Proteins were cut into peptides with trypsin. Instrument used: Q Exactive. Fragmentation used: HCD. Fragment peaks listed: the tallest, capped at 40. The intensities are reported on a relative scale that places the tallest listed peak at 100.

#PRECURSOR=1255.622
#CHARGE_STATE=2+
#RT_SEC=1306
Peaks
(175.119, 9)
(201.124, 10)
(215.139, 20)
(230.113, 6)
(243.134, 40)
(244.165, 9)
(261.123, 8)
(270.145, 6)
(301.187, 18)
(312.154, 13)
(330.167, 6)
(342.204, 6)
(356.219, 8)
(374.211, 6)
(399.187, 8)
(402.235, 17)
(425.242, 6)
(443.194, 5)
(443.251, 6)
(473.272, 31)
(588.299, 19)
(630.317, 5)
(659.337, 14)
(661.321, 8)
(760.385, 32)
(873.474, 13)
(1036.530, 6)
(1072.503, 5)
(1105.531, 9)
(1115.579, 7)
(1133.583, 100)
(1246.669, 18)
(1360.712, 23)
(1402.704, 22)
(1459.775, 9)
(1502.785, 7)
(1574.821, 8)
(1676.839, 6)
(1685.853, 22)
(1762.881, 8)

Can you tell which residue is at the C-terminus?
Lysine [K].

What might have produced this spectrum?
IELSSSMSTDVNLPYITADATGPK (prob. 99%)

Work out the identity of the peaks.
201.124 (LS internal) | 215.139 (a2) | 230.113 (ATG internal) | 243.134 (b2) | 244.165 (y2) | 261.123 (PY internal) | 301.187 (y3) | 312.154 (ELS-H2O internal) | 330.167 (ELS internal) | 356.219 (b3) | 402.235 (y4) | 425.242 (b4-H2O) | 443.251 (b4) | 473.272 (y5) | 588.299 (y6) | 659.337 (y7) | 661.321 (PYITAD internal) | 760.385 (y8) | 873.474 (y9) | 1036.530 (y10) | 1115.579 (y11-H2O) | 1133.583 (y11) | 1246.669 (y12) | 1360.712 (y13) | 1459.775 (y14) | 1574.821 (y15) | 1762.881 (y17)

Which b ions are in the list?
b2, b3 and b4.

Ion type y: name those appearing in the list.
y2, y3, y4, y5, y6, y7, y8, y9, y10, y11, y12, y13, y14, y15 and y17.